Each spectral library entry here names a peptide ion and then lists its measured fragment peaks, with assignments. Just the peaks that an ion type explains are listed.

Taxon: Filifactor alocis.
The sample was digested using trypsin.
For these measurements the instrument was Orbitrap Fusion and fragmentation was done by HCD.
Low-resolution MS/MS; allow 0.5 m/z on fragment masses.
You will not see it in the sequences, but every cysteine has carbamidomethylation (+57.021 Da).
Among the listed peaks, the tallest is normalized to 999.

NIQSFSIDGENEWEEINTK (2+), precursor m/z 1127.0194
200.09 ... 999 (a2) / 228.07 ... 712 (b2) / 339.10 ... 358 (b3-NH3) / 356.14 ... 559 (b3) / 362.21 ... 891 (y3) / 363.08 ... 220 (y3 isotope) /
425.19 ... 505 (b4-H2O) / 443.24 ... 258 (b4) / 475.36 ... 388 (y4) / 604.33 ... 555 (y5) / 660.27 ... 210 (b6-NH3) / 733.29 ... 307 (y6) /
772.30 ... 202 (b7-H2O) / 919.39 ... 380 (y7) / 1048.35 ... 344 (y8) / 1162.55 ... 317 (y9) / 1291.35 ... 439 (y10) / 1334.42 ... 255 (b12) /
1348.42 ... 837 (y11) / 1349.42 ... 310 (y11 isotope) / 1463.55 ... 610 (y12) / 1576.73 ... 302 (y13) / 1663.54 ... 397 (y14)
How sure: 0.99

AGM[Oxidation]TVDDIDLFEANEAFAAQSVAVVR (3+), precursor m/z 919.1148
175.07 ... 185 (y1) / 274.18 ... 234 (y2) / 444.19 ... 247 (y4) / 458.11 ... 209 (b5-H2O) / 476.22 ... 141 (b5) / 524.24 ... 163 (y10 2+ or b10 2+) /
543.36 ... 136 (y5) / 591.28 ... 193 (b6) / 630.31 ... 464 (y6) / 758.36 ... 471 (y7) / 759.32 ... 121 (y7 isotope) / 801.25 ... 143 (b8-H2O) /
819.45 ... 439 (b15 2+) / 829.46 ... 692 (y8) / 830.52 ... 149 (y8 isotope) / 883.46 ... 129 (y9-NH3) / 900.42 ... 797 (y9) / 901.45 ... 428 (y9 isotope) /
934.38 ... 184 (b9) / 1029.35 ... 158 (b10-H2O) / 1047.48 ... 999 (y10) / 1048.41 ... 513 (y10 isotope) / 1118.57 ... 391 (y11) / 1119.45 ... 323 (y11 isotope) /
1194.44 ... 179 (b11) / 1394.45 ... 158 (b13)
How sure: 0.99